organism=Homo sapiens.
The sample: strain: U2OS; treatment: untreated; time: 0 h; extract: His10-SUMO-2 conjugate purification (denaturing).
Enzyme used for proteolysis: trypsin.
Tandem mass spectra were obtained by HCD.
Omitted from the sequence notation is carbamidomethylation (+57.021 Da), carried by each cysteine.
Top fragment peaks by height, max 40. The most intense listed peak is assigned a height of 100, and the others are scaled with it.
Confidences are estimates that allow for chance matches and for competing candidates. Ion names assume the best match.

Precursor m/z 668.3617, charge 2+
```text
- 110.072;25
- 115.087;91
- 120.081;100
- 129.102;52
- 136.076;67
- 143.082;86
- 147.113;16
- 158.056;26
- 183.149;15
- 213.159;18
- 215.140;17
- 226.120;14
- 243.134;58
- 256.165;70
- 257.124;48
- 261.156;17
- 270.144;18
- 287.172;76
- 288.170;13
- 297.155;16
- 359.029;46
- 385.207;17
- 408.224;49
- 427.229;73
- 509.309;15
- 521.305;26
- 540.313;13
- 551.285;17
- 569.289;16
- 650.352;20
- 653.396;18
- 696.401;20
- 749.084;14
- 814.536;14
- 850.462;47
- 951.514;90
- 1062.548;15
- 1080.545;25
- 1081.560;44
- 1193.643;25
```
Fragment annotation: 147.113 (y1 +K); 261.156 (y2 +N); 408.224 (y3 +F); 521.305 (y4 +I); 650.352 (y5 +E); 850.462 (y7 +TV); 951.514 (y8 +T); 1080.545 (y9 +E); 1193.643 (y10 +L); 143.082 (b1 +(carb)-V); 256.165 (b2 +L); 385.207 (b3 +E); 129.102 (y1-H2O); 1062.548 (y9-H2O); 569.289 (b5-H2O); 115.087 (a1); 215.140 (internal LE-CO); 243.134 (internal LE); 120.081 (imm(F))
Rank 1: (carb)-VLETTVEIFNK, confident
Precursor mass error: +0.5 ppm | Cleavages seen: 9 of 10 | Order not shown by the fragments: T5-V6